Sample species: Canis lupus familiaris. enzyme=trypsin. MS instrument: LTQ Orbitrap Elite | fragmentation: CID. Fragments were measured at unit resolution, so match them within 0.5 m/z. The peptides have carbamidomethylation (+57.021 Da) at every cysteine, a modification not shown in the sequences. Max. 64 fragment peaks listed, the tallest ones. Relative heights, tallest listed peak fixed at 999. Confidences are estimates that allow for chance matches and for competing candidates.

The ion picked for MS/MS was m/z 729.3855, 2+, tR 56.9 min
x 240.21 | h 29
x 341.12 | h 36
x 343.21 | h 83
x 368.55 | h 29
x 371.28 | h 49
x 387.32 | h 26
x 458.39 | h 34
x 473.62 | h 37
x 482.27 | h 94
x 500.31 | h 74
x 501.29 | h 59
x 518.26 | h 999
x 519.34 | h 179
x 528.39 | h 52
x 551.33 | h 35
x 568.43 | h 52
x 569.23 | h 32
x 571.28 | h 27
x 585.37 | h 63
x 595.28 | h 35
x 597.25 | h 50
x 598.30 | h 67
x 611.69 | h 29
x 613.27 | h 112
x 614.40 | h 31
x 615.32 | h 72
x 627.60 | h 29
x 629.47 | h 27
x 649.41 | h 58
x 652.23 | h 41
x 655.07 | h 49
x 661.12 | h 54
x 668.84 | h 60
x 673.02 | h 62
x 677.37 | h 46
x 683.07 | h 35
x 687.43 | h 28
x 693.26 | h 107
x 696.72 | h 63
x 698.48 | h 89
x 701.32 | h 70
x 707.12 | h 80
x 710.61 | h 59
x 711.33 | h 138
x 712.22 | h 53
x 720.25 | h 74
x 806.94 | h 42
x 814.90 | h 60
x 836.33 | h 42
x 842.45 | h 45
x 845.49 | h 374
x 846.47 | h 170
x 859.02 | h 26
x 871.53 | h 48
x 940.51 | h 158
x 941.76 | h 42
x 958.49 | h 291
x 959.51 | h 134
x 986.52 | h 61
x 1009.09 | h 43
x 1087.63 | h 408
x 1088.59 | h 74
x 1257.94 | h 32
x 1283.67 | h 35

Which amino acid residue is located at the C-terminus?
R (arginine).

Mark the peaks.
518.26 (y4); 1087.63 (y9); 845.49 (y7); 958.49 (y8); 519.34 (y4 iso1); 846.47 (y7 iso1); 940.51 (b9); 959.51 (y8 iso1); 613.27 (b6); 482.27 (b5-H2O); 343.21 (a4); 1088.59 (y9 iso1); 615.32 (y5-H2O); 585.37 (a6); 673.02 (y12++); 371.28 (b4); 1283.67 (b12); 614.40 (b6 iso1); 240.21 (b3-H2O); 629.47 (y11++)

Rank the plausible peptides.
{"ISGIELDPDPFVR": "high, 99%"}

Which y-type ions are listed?
y4, y7, y8, y9, y11 and y12.

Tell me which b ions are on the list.
b4, b6, b9 and b12.